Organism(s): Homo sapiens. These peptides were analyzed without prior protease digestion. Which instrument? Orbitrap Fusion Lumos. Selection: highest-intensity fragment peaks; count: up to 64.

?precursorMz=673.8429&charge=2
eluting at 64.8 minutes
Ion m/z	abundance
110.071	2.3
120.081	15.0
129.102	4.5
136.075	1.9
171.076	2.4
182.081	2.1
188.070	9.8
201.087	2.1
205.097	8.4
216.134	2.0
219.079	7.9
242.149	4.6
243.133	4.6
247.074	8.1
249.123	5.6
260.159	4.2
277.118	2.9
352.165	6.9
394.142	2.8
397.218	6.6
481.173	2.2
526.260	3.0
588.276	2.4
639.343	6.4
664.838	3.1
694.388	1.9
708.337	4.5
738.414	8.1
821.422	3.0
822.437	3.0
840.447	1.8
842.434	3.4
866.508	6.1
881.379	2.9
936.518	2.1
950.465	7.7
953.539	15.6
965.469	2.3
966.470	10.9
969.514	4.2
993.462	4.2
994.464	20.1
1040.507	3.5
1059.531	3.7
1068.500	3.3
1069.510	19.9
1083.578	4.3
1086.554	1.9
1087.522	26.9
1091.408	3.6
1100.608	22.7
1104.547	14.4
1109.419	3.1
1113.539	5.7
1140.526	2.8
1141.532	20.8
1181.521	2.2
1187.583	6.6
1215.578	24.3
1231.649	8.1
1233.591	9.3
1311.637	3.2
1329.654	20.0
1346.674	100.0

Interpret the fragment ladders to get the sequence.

Precursor at m/z 673.8429 and 2+, hence neutral mass 1345.671 Da.

y ladder, read from the C-terminal end, beginning with water plus a proton (19.018):
y2 260.159: +241.141 = a gap that may be L/I + Q (this step gives no order)
y3 397.218: +137.059 = H
y4 526.260: +129.042 = E
y5 639.343: +113.083 = L/I
y6 738.414: +99.071 = V
y7 866.508: +128.094 = K
y8 953.539: +87.031 = S
y9 1100.608: +147.069 = F
y10 1231.649: +131.041 = M
From the final y ion to the full peptide (MH+): 115.03 = D

b series, read from the N-terminus, beginning at a proton (1.007):
b2 247.074: +246.067 = a gap that may be D + M (this step gives no order)
b3 394.142: +147.068 = F
b4 481.173: +87.031 = S
b6 708.337: +227.164 = a gap that may be K + V (this step gives no order)
b7 821.422: +113.085 = L/I
b8 950.465: +129.043 = E
b9 1087.522: +137.057 = H
b10 1215.578: +128.056 = Q
Subtracting water and the last b ion from MH+: 113.09 = L/I

The matched peptide is DMFSKVLEHQL, calculated mass 1345.670 Da. Caveat: nothing in these steps tells L from I.

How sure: almost certain
Peak labels:
260.159	y2
397.218	y3
526.260	y4
639.343	y5
738.414	y6
866.508	y7
953.539	y8
1100.608	y9
1231.649	y10
247.074	b2
394.142	b3
481.173	b4
708.337	b6
821.422	b7
950.465	b8
1087.522	b9
1215.578	b10
242.149	y2-18
243.133	y2-17
936.518	y8-17
1083.578	y9-17
1069.510	b9-18
219.079	a2
1059.531	a9
1187.583	a10
664.838	parent-18^2
1346.674	parent
216.134	SK internal
110.071	immonium H
120.081	immonium F